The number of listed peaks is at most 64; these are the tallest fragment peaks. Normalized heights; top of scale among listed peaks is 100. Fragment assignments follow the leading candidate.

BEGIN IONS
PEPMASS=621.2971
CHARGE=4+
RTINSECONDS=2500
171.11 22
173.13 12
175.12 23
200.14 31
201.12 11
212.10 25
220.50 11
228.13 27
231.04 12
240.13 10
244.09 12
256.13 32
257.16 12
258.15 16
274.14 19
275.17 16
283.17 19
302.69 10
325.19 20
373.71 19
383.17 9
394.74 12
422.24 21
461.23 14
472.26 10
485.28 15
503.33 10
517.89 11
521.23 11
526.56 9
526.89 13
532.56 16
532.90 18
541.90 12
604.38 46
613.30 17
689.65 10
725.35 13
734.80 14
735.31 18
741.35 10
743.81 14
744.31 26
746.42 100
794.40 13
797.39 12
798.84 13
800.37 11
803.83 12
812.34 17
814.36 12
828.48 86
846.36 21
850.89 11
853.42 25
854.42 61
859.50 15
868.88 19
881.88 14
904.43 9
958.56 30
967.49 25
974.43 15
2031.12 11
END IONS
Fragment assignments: 257.16 -> y2-H2O; 258.15 -> y2-NH3; 275.17 -> y2; 325.19 -> y5²⁺; 373.71 -> y6²⁺; 422.24 -> y3; 472.26 -> PNIF internal; 541.90 -> b12³⁺; 734.80 -> b11-H2O²⁺; 743.81 -> b11²⁺; 746.42 -> y6; 803.83 -> b12-NH3²⁺; 812.34 -> b12²⁺; 859.50 -> y7; 868.88 -> b13²⁺; 974.43 -> b15²⁺
Sequences that fit:
  FNHEQHEYYHTHIPNIFQK, probability 90%
Mods: none; Molecular formula: C115H156N32O31; Theoretical neutral mass: 2481.1614 Da; Error: -0.9 ppm; Protein match: Formin-binding protein 1 (FNBP1, Q96RU3); Location: 197-215; Taxon: Homo sapiens; Precursor neutral mass: 2481.159 Da; Order not fixed by the main ion series: F1-T11, Q18-K19

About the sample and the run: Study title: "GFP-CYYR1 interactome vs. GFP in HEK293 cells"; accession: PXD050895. Sample organism: Homo sapiens. Peptides were generated by digestion with trypsin. Instrument: Q Exactive HF-X, HCD.